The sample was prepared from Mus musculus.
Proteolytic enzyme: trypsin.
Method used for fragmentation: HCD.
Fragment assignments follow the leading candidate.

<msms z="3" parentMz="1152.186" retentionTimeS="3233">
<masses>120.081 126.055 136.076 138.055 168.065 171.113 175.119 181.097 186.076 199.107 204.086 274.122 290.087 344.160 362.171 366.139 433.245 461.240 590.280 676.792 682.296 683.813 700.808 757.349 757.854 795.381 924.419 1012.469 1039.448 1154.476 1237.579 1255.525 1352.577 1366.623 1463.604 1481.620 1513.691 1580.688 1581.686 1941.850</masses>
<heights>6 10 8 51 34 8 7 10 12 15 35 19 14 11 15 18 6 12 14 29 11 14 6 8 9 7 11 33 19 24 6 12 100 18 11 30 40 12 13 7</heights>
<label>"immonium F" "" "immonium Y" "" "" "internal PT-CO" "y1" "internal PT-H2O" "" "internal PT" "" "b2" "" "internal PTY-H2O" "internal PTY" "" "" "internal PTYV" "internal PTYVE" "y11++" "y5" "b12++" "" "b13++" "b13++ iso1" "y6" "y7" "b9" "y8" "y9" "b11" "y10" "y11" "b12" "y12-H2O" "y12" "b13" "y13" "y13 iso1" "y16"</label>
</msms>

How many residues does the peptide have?
Length: 29 residues.

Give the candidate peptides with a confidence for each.
LC[Carbamidomethyl]MAALSHQPQEFPTYVEPTN[Deamidated]DEIC[Carbamidomethyl]EAFR, very high, 99%

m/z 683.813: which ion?
m/z 683.813, ion b12++, the first 12 residues (LCMAALSHQPQE), charge 2+.

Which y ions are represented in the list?
y1, y5, y6, y7, y8, y9, y10, y11, y12, y13 and y16.

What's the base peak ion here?
The signal at m/z 1352.577 corresponds to y11, namely the last 11 residues (PTNDEICEAFR), charge 1+.

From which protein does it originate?
Vitamin D-binding protein (Gc, P21614), residues 121 to 149.